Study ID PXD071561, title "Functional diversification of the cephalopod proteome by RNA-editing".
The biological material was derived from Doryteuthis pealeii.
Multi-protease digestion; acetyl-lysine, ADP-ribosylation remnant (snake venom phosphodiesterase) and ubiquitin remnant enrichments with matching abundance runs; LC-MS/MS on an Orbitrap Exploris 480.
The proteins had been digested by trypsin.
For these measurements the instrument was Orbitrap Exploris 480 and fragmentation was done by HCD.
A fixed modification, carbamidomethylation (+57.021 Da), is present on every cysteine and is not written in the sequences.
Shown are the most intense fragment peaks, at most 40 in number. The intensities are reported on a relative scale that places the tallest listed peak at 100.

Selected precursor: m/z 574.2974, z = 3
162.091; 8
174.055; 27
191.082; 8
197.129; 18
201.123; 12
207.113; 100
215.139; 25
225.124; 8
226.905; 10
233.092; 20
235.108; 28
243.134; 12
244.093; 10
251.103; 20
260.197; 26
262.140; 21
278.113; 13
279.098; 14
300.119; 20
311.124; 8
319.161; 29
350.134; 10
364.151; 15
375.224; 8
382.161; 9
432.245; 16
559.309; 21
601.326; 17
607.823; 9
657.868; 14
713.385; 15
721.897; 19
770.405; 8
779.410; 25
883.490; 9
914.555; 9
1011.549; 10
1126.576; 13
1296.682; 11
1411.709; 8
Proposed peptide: YN(deam)QILRIEEELGDK, probability 0.95
Elemental formula: C75H121N19O27
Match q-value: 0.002
Protein match: Enolase (O02654)
Location: 408-421
Fragment annotation:
319.161,y3
779.410,y13++
262.140,y2
251.103,a2
721.897,y12++
601.326,y10++
432.245,y4
713.385,y12-NH3++
657.868,y11++
279.098,b2
770.405,y13-H2O++